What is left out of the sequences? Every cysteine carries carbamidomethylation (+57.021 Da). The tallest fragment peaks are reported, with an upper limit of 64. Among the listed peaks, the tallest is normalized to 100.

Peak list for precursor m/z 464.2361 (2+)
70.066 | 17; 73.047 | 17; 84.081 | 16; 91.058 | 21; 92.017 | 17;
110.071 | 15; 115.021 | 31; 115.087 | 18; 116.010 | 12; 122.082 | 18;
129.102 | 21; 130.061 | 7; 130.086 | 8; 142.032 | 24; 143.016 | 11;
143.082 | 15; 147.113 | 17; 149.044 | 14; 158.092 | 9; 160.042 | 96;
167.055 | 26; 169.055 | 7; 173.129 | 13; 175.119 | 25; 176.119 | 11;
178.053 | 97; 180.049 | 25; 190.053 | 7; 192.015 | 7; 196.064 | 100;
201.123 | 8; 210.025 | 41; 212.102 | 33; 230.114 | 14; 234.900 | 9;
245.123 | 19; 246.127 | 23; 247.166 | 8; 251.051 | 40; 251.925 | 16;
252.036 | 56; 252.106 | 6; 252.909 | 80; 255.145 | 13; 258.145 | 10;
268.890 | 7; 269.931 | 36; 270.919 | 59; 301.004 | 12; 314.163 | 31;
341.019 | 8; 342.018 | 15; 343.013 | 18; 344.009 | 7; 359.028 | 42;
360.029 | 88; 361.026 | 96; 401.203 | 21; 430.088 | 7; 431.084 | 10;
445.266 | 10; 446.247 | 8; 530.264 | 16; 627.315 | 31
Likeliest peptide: AASAPGSNPR
Match confidence: 0.75
Observed mass: 926.458 Da
Matched peaks:
70.066 | 17 (immonium P); 73.047 | 17 (unknown); 84.081 | 16 (unknown); 91.058 | 21 (unknown); 92.017 | 17 (unknown);
110.071 | 15 (unknown); 115.021 | 31 (unknown); 115.087 | 18 (a2); 116.010 | 12 (unknown); 122.082 | 18 (unknown);
129.102 | 21 (unknown); 130.061 | 7 (unknown); 130.086 | 8 (unknown); 142.032 | 24 (unknown); 143.016 | 11 (unknown);
143.082 | 15 (b2); 147.113 | 17 (unknown); 149.044 | 14 (unknown); 158.092 | 9 (y1-NH3); 160.042 | 96 (unknown);
167.055 | 26 (unknown); 169.055 | 7 (unknown); 173.129 | 13 (unknown); 175.119 | 25 (y1); 176.119 | 11 (unknown);
178.053 | 97 (unknown); 180.049 | 25 (unknown); 190.053 | 7 (unknown); 192.015 | 7 (unknown); 196.064 | 100 (unknown);
201.123 | 8 (unknown); 210.025 | 41 (unknown); 212.102 | 33 (b3-H2O); 230.114 | 14 (b3); 234.900 | 9 (unknown);
245.123 | 19 (unknown); 246.127 | 23 (unknown); 247.166 | 8 (unknown); 251.051 | 40 (unknown); 251.925 | 16 (unknown);
252.036 | 56 (unknown); 252.106 | 6 (unknown); 252.909 | 80 (unknown); 255.145 | 13 (y2-NH3); 258.145 | 10 (unknown);
268.890 | 7 (unknown); 269.931 | 36 (unknown); 270.919 | 59 (unknown); 301.004 | 12 (unknown); 314.163 | 31 (y6^2);
341.019 | 8 (unknown); 342.018 | 15 (unknown); 343.013 | 18 (unknown); 344.009 | 7 (unknown); 359.028 | 42 (unknown);
360.029 | 88 (unknown); 361.026 | 96 (unknown); 401.203 | 21 (unknown); 430.088 | 7 (unknown); 431.084 | 10 (unknown);
445.266 | 10 (unknown); 446.247 | 8 (unknown); 530.264 | 16 (y5); 627.315 | 31 (y6)

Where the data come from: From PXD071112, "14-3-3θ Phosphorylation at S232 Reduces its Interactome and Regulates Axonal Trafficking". Organism of origin: Mus musculus. Conditions of this sample: material: cerebral cortex; genotype: Cre control; sex: male; time: 3 months of age; extract: anti-14-3-3θ immunoprecipitation. The digest was prepared with trypsin. Spectra were acquired by HCD fragmentation; the instrument was LTQ Orbitrap Velos.